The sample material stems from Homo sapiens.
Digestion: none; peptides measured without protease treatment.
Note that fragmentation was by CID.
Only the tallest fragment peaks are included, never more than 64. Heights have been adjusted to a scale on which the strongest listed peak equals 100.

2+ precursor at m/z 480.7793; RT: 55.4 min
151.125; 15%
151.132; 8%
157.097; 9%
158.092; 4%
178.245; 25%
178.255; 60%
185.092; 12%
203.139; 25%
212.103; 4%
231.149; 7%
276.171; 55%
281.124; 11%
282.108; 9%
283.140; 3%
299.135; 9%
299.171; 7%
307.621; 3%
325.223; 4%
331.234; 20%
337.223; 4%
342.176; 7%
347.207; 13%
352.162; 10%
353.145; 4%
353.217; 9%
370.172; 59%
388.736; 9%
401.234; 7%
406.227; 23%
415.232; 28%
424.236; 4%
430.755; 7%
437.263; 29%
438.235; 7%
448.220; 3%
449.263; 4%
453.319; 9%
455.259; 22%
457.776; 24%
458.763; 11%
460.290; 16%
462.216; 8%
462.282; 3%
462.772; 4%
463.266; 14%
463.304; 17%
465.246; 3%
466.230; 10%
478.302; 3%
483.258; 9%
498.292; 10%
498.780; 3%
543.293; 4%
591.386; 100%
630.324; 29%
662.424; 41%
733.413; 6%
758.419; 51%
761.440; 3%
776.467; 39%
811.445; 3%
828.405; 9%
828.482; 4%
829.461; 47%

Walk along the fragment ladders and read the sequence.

Taking the precursor at m/z 480.7793 with its charge of 2+, we get a neutral mass of 959.544 Da.

y series, read from the C-terminus, starting from water plus a proton (19.018):
y2 203.139: +184.121 = maybe A + L/I; order not shown
y3 331.234: +128.095 = K
y4 478.302: +147.068 = F
y5 591.386: +113.084 = L/I
y6 662.424: +71.038 = A
y7 776.467: +114.043 = N
Step from the last y ion to MH+: 184.08 = maybe P + S; order not shown

b ions read from the N-terminal end; the starting point is a proton (1.007):
b2 185.092: +184.085 = maybe P + S; order not shown
b3 299.135: +114.043 = N
b4 370.172: +71.037 = A
b5 483.258: +113.086 = L/I
b6 630.324: +147.066 = F
b7 758.419: +128.095 = K
b8 829.461: +71.042 = A
Whole peptide (MH+, less water) minus the last b ion: 113.08 = L/I

These singly charged ions give only part of the sequence: [184.085 Da]NALFKAL. Leu and Ile weigh the same, so both are written L.

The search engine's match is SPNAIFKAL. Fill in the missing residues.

SP weighs 184.085, for the gap of 184.085.
Peptide mass: 959.544 Da (calculated).

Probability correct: 99%
Assigned peaks: 591.39 is y5 | 370.17 is b4 | 276.17 is int(FK) | 758.42 is b7 | 829.46 is b8 | 662.42 is y6 | 776.47 is y7 | 437.26 is y8²⁺ | 630.32 is b6 | 415.23 is b8²⁺ | 203.14 is y2 | 406.23 is b8-H2O²⁺ | 455.26 is a5 | 331.23 is y3 | 460.29 is y4-H2O | 347.21 is int(FKA) | 185.09 is b2 | 281.12 is b3-H2O | 352.16 is b4-H2O | 466.23 is b5-NH3 | 282.11 is b3-NH3 | 157.10 is a2 | 388.74 is y7²⁺ | 483.26 is b5 | 299.14 is b3 | 299.17 is int(NAI) | 342.18 is a4 | 353.15 is b4-NH3 | 212.10 is int(PN) | 543.29 is int(PNAIF) | 811.45 is b8-H2O | 465.25 is b5-H2O | 283.14 is int(PNA) | 478.30 is y4